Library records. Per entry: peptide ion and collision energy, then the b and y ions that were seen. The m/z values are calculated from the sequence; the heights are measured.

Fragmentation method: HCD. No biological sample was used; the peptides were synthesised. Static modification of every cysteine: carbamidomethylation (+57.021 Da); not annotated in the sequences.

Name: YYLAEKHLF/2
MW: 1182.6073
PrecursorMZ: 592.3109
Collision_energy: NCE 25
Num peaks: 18
166.086 6 y1
279.170 17 y2
327.134 91 b2
416.229 19 y3
429.248 40 y7²⁺
440.218 20 b3
453.229 16 b7²⁺
509.771 44 b8²⁺
510.779 30 y8²⁺
544.324 14 y4
640.298 4 b5
673.367 21 y5
744.404 63 y6
768.393 3 b6
857.488 100 y7
905.452 9 b7
1018.536 3 b8
1020.551 10 y8

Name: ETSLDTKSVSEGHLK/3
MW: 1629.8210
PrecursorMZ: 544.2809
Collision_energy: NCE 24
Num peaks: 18
147.113 2 y1
231.098 12 b2
260.197 2 y2
335.680 18 y6²⁺
385.214 16 y7²⁺
428.730 2 y8²⁺
454.277 10 y4
492.777 6 y9²⁺
543.301 46 y10²⁺
583.320 14 y5
600.815 100 y11²⁺
657.357 27 y12²⁺
670.352 74 y6
686.323 2 b13²⁺
700.873 94 y13²⁺
751.396 12 y14²⁺
769.420 5 y7
856.452 10 y8

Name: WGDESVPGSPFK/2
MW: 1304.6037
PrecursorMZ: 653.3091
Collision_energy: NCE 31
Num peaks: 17
147.113 3 y1
244.108 5 b2
294.181 2 y2
316.674 1 y6²⁺
359.135 7 b3
391.234 20 y3
478.266 4 y4
488.178 4 b4
535.287 5 y5
575.210 1 b5
632.340 100 y6
674.278 2 b6
731.409 10 y7
818.441 15 y8
947.483 6 y9
1062.510 10 y10
1119.532 19 y11

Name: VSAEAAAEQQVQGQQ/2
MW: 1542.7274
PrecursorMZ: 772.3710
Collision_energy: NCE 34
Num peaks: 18
147.076 100 y1
187.108 8 b2
258.145 6 b3
275.135 14 y2
332.156 18 y3
387.187 8 b4
458.225 11 b5
460.215 21 y4
529.262 20 b6
559.283 8 y5
600.299 14 b7
687.342 2 y6
729.341 11 b8
815.401 2 y7
857.400 7 b9
985.458 10 b10
1015.480 1 y9
1084.527 3 b11

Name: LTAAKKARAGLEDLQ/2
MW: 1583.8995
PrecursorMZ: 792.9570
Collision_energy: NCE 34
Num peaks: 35
147.076 68 y1
215.139 22 b2
260.160 18 y2
286.176 21 b3
357.213 15 b4
375.187 3 y3
420.774 1 b8²⁺
484.804 4 b10²⁺
504.230 2 y4
541.346 5 b11²⁺
550.807 1 y10²⁺
605.867 13 b12²⁺
614.854 9 y11²⁺
650.373 9 y12²⁺
663.380 100 b13²⁺
674.336 2 y6
684.440 5 b7
685.891 13 y13²⁺
719.922 37 b14²⁺
736.415 18 y14²⁺
745.373 2 y7
840.541 6 b8
901.474 13 y8
911.578 4 b9
968.600 5 b10
972.511 48 y9
1081.684 6 b11
1100.606 67 y10
1210.727 7 b12
1228.701 32 y11
1299.738 16 y12
1325.754 31 b13
1370.775 18 y13
1438.838 7 b14
1471.823 3 y14